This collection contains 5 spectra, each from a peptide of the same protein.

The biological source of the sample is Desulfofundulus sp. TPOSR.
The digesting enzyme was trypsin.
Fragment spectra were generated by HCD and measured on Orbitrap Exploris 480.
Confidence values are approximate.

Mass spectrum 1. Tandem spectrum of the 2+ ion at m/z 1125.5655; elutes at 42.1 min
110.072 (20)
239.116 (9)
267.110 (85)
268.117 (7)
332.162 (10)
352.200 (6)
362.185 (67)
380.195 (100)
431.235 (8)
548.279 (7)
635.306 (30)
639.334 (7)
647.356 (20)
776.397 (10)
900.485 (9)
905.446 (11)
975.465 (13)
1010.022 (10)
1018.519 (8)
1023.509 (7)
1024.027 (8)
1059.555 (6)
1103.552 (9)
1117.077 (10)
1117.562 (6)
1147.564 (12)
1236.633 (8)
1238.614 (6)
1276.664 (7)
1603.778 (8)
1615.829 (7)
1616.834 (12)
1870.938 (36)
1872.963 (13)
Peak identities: 110.072 = H immonium, 239.116 = a2, 267.110 = b2, 332.162 = int. PSF, 352.200 = a3, 362.185 = b3-18, 380.195 = b3, 548.279 = b5, 635.306 = y6, 639.334 = int. PAVEEL, 647.356 = b6, 776.397 = b7, 905.446 = b8, 975.465 = y9, 1018.519 = b9, 1023.509 = b18^2+, 1103.552 = y10, 1147.564 = b10, 1603.778 = y14, 1615.829 = b14, 1616.834 = b14 isotope, 1870.938 = y17
Call: HEIPAVEELEKGPWPSFVAD, confident, 99%

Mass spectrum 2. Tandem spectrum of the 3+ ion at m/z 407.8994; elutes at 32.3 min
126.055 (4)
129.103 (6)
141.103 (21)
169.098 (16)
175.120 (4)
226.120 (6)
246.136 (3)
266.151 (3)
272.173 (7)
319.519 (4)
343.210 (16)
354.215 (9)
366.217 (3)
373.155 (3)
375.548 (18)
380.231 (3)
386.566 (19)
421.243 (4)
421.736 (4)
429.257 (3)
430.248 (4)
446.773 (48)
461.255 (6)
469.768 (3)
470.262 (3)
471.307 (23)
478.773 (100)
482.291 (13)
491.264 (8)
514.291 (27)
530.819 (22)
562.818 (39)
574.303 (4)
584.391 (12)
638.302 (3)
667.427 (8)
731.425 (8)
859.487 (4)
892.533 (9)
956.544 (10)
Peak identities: 141.103 = int. PA-28, 169.098 = int. PA, 175.120 = y1, 226.120 = int. PQ, 266.151 = b3, 272.173 = y2, 319.519 = y8^3+, 343.210 = y3, 366.217 = y6^2+, 373.155 = int. PQM(ox), 375.548 = y10^3+, 386.566 = prec-64^3+, 421.736 = y7-17^2+, 430.248 = y7^2+, 446.773 = y8-64^2+, 470.262 = y8-17^2+, 471.307 = y4, 478.773 = y8^2+, 482.291 = y9-64^2+, 491.264 = b5, 514.291 = y9^2+, 530.819 = y10-64^2+, 562.818 = y10^2+, 574.303 = b6-64, 584.391 = y5, 638.302 = b6, 667.427 = y6-64, 731.425 = y6, 859.487 = y7, 956.544 = y8
Call: PPAPQM(ox)IKAPR, confident, 99%

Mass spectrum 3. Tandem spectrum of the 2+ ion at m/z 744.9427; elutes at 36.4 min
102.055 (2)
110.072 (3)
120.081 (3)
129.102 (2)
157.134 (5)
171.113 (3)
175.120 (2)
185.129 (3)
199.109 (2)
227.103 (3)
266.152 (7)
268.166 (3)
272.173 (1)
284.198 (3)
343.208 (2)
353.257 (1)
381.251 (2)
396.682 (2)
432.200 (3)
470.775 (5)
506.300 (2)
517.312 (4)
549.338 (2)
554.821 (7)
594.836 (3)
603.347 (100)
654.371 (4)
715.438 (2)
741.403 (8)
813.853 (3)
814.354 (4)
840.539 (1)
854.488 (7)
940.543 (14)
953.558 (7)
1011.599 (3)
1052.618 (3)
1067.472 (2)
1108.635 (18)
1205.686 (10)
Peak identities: 171.113 = b2, 175.120 = y1, 266.152 = int. PPA, 268.166 = int. GLP, 272.173 = y2, 284.198 = b3, 343.208 = y3, 353.257 = a4, 381.251 = b4, 470.775 = y8^2+, 549.338 = b6, 554.821 = y10^2+, 594.836 = y11-17^2+, 603.347 = y11^2+, 715.438 = y6, 940.543 = y8, 1108.635 = y10, 1205.686 = y11
Call: IGLPPAPQMIKAPR, confident, 99%

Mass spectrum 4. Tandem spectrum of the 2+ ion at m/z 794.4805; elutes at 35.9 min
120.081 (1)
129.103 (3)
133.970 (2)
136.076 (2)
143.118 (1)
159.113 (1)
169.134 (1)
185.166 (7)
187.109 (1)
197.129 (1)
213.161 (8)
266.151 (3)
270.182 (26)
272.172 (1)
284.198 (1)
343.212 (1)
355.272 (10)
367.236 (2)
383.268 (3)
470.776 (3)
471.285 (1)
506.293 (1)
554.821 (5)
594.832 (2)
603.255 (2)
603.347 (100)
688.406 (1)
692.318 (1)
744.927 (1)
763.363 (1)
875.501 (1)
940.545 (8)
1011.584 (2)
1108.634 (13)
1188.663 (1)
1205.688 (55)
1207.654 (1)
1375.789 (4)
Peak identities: 185.166 = a2, 213.161 = b2, 266.151 = int. PPA, 270.182 = b3, 272.172 = y2, 284.198 = int. IGL, 343.212 = y3, 355.272 = a4, 383.268 = b4, 470.776 = y8^2+, 506.293 = y9^2+, 554.821 = y10^2+, 594.832 = y11-17^2+, 603.347 = y11^2+, 688.406 = y13^2+, 940.545 = y8, 1011.584 = y9, 1108.634 = y10, 1188.663 = y11-17, 1205.688 = y11, 1375.789 = y13
Call: VIGLPPAPQMIKAPR, confident, 99%

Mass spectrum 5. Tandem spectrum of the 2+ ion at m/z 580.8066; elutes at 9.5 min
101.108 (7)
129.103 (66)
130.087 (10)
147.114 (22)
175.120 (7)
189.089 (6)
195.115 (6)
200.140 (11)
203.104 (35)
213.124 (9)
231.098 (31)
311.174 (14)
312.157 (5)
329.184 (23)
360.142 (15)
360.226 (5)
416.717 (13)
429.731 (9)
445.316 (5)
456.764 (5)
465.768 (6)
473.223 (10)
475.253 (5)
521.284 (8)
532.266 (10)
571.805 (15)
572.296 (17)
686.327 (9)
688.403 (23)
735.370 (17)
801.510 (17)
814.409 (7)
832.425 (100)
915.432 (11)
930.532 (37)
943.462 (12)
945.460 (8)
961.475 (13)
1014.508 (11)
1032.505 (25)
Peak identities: 101.108 = a1, 129.103 = y1-18, 130.087 = y1-17, 147.114 = y1, 195.115 = int. PP, 200.140 = b2, 311.174 = b3-18, 312.157 = b3-17, 329.184 = b3, 360.226 = y3, 416.717 = y7^2+, 475.253 = y4, 572.296 = prec-17^2+, 735.370 = y6, 814.409 = y7-18, 832.425 = y7, 915.432 = b8, 943.462 = y8-18, 961.475 = y8, 1032.505 = y9
Call: KAEPPYDNVK, confident, 99%

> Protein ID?
Dissimilatory sulfite reductase alpha subunit (SAMN02745219_00872, A0A1M6D9M2, Desulfofundulus thermosubterraneus).

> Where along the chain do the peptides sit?
HEIPAVEELEKGPWPSFVAD (39-58), KAEPPYDNVK (384-393), VIGLPPAPQMIKAPR (428-442), IGLPPAPQMIKAPR (429-442), PPAPQMIKAPR (432-442).

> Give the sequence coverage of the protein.
They cover 10% of the protein, 45 of its 471 residues.